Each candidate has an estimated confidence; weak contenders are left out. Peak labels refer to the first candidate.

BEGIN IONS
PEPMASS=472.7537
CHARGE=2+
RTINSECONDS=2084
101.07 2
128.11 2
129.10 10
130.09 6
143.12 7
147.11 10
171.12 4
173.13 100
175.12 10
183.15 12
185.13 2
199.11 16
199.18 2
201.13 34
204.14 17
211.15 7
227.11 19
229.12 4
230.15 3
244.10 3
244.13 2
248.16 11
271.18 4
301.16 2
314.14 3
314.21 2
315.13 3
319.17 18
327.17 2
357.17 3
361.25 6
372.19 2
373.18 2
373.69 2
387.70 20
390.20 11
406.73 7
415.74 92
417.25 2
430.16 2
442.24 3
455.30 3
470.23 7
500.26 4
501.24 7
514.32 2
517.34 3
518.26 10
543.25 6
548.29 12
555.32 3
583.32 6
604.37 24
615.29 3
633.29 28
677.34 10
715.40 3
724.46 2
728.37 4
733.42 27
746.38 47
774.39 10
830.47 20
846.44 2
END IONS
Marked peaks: 143.12 -> a2; 171.12 -> b2; 175.12 -> y1; 387.70 -> y6^2+; 417.25 -> y3; 548.29 -> y4; 677.34 -> y5; 774.39 -> y6
Potential peptides:
  VAPEMIER (confidence 0.90)
Calculated mass: 943.4797 Da; Precursor error: +13.9 ppm; Cleavages seen: 5 of 7; Protein: SEC-C metal-binding domain-containing protein (RAK27_07635, A0AAW9JY25); Location: 119-126; Protein's organism: Carnobacterium maltaromaticum; Measured neutral mass: 943.493 Da
Probably co-isolated: LPESGVITK, charge 2, m/z 472.28; its peaks: 147.11 -> y1; 211.15 -> b2; 248.16 -> y2; 361.25 -> y3; 517.34 -> y5; 583.32 -> b6; 604.37 -> y6; 733.42 -> y7; 830.47 -> y8

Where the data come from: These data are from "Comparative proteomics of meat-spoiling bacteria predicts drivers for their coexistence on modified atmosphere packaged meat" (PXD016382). Experimental condition: material: bacterial cells; medium: meat simulation medium; time: exponential growth phase. The proteins were cleaved with trypsin. Fragment spectra were generated by HCD and measured on Q Exactive HF-X.